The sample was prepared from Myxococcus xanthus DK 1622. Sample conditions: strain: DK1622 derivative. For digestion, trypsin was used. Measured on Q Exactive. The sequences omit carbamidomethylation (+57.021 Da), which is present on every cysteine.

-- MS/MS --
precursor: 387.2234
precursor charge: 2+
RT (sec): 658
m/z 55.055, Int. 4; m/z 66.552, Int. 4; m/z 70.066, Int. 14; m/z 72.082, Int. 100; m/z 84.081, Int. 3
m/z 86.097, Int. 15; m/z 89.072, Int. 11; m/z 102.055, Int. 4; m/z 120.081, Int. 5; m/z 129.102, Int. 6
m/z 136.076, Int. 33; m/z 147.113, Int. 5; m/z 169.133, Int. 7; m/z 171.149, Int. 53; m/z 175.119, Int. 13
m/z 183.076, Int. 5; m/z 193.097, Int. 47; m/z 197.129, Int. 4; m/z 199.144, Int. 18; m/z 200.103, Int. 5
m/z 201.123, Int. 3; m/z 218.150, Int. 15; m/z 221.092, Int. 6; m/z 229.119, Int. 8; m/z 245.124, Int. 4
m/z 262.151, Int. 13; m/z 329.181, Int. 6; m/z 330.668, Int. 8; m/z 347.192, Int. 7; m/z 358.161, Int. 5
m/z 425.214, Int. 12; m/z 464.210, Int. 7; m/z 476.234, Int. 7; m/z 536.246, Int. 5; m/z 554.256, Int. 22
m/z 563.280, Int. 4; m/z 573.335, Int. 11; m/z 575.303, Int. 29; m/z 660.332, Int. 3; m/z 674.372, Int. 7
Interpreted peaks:
147.11: y(1) +K
218.15: y(2) +A
347.19: y(3) +E
476.23: y(4) +E
575.30: y(5) +V
674.37: y(6) +V
199.14: b(2) +VV
129.10: y(1)-H2O
201.12: y(2)-NH3
329.18: y(3)-H2O
171.15: a(2)
229.12: internal VE
358.16: internal VEE
72.08: immonium V
84.08: immonium K-NH3
102.06: immonium E
First choice: VVVEEAK, probability 99%
Modified residues: none | Formula: C34H60N8O12 | Error: -1.1 ppm | Matched intensity: 51% | Backbone bonds with an ion: 6 of 6 | Organism: Myxococcus xanthus | Precursor neutral mass: 772.432 Da